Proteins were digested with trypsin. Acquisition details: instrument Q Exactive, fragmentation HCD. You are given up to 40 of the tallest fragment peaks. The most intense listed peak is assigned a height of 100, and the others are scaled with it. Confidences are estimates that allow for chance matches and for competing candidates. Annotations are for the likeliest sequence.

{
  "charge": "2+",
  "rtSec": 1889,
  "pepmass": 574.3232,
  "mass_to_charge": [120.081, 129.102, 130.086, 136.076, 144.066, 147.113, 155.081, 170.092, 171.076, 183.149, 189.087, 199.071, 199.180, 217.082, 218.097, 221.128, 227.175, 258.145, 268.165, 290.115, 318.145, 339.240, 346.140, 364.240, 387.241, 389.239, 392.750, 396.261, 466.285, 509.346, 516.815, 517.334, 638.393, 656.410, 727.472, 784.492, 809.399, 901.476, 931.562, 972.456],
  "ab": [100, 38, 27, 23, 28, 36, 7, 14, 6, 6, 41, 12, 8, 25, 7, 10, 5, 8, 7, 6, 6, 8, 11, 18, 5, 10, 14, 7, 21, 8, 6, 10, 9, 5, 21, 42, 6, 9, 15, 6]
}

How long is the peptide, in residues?
The peptide has 10 residues.

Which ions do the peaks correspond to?
147.113 [y1+]; 389.239 [y3+]; 517.334 [y4+]; 727.472 [y6+]; 364.240 [y6++]; 784.492 [y7+]; 392.750 [y7++]; 931.562 [y8+]; 466.285 [y8++]; 217.082 [b2+]; 129.102 [y1-H2O+]; 130.086 [y1-NH3+]; 258.145 [y2-H2O+]; 199.071 [b2-H2O+]; 346.140 [b3-H2O+]; 189.087 [a2+]; 155.081 [internal GP]; 268.165 [internal GPL]; 339.240 [internal PLK]; 396.261 [internal GPLK]; 120.081 [F immonium]

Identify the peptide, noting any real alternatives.
DTFGPLKLEK
Reliability: almost certain, 99%

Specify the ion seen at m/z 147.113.
The peak at m/z 147.113 comes from y1+, that is, the last residue (K), charge 1+.

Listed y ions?
y1, y3, y4, y6, y7 and y8.

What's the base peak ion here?
m/z 120.081 represents F immonium, namely the immonium ion of phenylalanine.